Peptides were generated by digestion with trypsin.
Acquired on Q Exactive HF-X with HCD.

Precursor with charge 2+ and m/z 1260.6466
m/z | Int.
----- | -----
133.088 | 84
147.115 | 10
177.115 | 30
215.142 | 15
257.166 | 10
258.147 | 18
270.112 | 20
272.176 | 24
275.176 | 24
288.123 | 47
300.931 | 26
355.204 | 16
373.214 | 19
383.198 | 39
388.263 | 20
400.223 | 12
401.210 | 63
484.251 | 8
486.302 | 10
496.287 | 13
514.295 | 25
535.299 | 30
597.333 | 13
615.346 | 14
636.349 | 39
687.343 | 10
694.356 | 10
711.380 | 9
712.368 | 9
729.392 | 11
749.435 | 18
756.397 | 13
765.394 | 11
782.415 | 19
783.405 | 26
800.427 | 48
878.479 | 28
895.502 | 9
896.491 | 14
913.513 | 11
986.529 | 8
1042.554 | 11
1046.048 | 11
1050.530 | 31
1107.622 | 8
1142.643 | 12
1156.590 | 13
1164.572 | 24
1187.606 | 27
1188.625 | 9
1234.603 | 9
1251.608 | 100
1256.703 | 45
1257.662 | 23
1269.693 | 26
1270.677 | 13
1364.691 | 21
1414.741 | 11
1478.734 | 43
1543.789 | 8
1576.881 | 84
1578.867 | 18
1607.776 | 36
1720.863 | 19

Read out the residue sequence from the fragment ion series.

Precursor record: m/z 1260.6466 | charge 2+ | neutral mass 2519.279 Da.

The y series goes from the C-terminus, and its starting value is water plus a proton (19.018):
y1 147.115: +128.097 = K
y2 275.176: +128.061 = Q
y3 388.263: +113.087 = L/I
y4 535.299: +147.036 = M(+15.99)
y5 636.349: +101.050 = T
y6 749.435: +113.086 = L/I
y7 878.479: +129.044 = E
y9 1050.530: +172.051 = possibly D + G
y10 1164.572: +114.042 = N
y11 1251.608: +87.036 = S
y12 1364.691: +113.083 = L/I
y13 1478.734: +114.043 = N
y14 1607.776: +129.042 = E
y15 1720.863: +113.087 = L/I
MH+ exceeds the last y ion by 799.42, corresponding to a stretch that the mass alone does not identify

b series (read from the N-terminus; start 1.007, a proton):
b? 288.123: +287.116 = possibly T + W
b? 401.210: +113.087 = L/I
b? 514.295: +113.085 = L/I
b? 615.346: +101.051 = T
b? 729.392: +114.046 = N
b? 800.427: +71.035 = A
b? 913.513: +113.086 = L/I
b? 1042.554: +129.041 = E
b? 1156.590: +114.036 = N
b? 1269.693: +113.103 = L/I

Reading, N- to C-terminus: <287.116>LLTNALENLSN<172.051>ELTM[Oxidation]LQK (unresolved stretches are given as masses). Read L as L or I.

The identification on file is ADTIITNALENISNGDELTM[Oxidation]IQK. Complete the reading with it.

287.116: ADT, 287.112 by calculation
172.051: GD, 172.048 by calculation
The whole peptide comes to 2519.242 Da, against 2519.279 measured.

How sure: 99%
Interpreted peaks: 147.115 y1, 275.176 y2, 388.263 y3, 535.299 y4, 636.349 y5, 749.435 y6, 878.479 y7, 1050.530 y9, 1164.572 y10, 1251.608 y11, 1364.691 y12, 1478.734 y13, 1607.776 y14, 1720.863 y15, 288.123 b3, 401.210 b4, 514.295 b5, 615.346 b6, 729.392 b7, 800.427 b8, 913.513 b9, 1042.554 b10, 1156.590 b11, 1269.693 b12, 257.166 y2-H2O, 258.147 y2-NH3, 986.529 y9-CH4SO, 1187.606 y11-CH4SO, 1414.741 y13-CH4SO, 1543.789 y14-CH4SO, 270.112 b3-H2O, 383.198 b4-H2O, 496.287 b5-H2O, 597.333 b6-H2O, 711.380 b7-H2O, 712.368 b7-NH3, 782.415 b8-H2O, 783.405 b8-NH3, 895.502 b9-H2O, 896.491 b9-NH3, 373.214 a4, 486.302 a5, 215.142 TI internal, 400.223 ITNA internal